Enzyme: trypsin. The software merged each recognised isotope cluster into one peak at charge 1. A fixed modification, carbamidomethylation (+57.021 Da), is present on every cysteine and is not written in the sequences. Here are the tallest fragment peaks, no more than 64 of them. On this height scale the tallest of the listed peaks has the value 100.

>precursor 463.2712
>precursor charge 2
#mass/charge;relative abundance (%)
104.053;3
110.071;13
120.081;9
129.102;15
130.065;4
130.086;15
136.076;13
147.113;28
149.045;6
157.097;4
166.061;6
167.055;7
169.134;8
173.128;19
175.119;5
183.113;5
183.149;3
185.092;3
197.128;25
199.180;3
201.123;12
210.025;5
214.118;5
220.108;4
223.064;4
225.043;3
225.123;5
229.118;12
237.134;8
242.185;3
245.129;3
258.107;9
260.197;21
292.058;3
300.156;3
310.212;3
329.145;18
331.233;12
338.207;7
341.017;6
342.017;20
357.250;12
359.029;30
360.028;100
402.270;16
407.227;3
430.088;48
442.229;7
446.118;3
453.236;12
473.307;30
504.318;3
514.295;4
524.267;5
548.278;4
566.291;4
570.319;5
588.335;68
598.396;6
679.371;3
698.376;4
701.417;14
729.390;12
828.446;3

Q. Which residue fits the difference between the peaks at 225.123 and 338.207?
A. The match is leucine or isoleucine (L/I): gap 113.084, residue mass 113.084.

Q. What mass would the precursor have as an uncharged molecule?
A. The m/z less the proton mass (1.00728), all multiplied by 2, is 924.528 Da.

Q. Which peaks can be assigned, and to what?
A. y1 +K (147.113), y2 +L (260.197), y3 +A (331.233), y4 +A (402.270), y5 +A (473.307), y6 +D (588.335), y7 +L (701.417), b2 +[Gln->pyro-Glu]-QL (225.123), b3 +L (338.207), b4 +D (453.236), b5 +A (524.267), y1-H2O (129.102), y1-NH3 (130.086), y2-H2O (242.185), y6-H2O (570.319), a2 (197.128), a3 (310.212), int AAA (214.118), int DAA (258.107), int LDA (300.156), int DAAA (329.145)

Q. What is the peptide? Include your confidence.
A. [Gln->pyro-Glu]-QLLDAAALK
Assignment confidence: 0.99

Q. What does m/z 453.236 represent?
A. The ion observed at m/z 453.236 is b4. It represents the first 4 residues (QLLD), charge 1+.

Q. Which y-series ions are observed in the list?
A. y1, y2, y3, y4, y5, y6 and y7.